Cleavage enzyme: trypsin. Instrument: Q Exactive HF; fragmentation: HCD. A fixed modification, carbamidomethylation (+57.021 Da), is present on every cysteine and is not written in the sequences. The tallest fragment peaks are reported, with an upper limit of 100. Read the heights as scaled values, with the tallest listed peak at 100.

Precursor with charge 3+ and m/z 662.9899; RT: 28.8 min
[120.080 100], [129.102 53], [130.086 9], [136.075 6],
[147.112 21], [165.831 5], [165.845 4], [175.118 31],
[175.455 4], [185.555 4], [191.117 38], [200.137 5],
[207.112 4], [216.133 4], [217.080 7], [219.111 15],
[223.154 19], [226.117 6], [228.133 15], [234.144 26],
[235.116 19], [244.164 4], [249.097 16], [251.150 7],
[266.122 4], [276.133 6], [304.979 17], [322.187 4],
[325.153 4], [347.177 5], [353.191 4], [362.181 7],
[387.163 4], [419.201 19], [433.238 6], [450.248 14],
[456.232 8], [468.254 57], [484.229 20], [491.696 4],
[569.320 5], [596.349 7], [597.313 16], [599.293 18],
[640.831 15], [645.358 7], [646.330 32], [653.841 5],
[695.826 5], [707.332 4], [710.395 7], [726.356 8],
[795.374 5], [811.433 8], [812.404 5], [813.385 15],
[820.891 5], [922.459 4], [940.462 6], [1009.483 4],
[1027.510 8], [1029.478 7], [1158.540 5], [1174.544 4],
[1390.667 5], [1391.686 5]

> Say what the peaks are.
y1+ 147.112 | y2+ 234.144 | y4+ 468.254 | y5+ 596.349 | y6+ 710.395 | y7+ 811.433 | y9+ 1027.510 | y12+ 1390.667 | y12++ 695.826 | y14++ 820.891 | b2+ 219.111 | b3+ 347.177 | b4+ 484.229 | b5+ 597.313 | b6+ 726.356 | b7+ 813.385 | y1-H2O+ 129.102 | y1-NH3+ 130.086 | y2-H2O+ 216.133 | y3-H2O+ 353.191 | y4-H2O+ 450.248 | y4-NH3++ 226.117 | y8-H2O+ 922.459 | b7-H2O+ 795.374 | b9-H2O+ 1029.478 | a2+ 191.117 | a4+ 456.232 | a5+ 569.320 | internal ES 217.080 | internal HI-CO 223.154 | internal PH 235.116 | internal HI 251.150 | internal QH 266.122 | internal FQ 276.133 | F immonium 120.080

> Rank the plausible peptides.
- AFQHIESFSETNKPHSK [99%]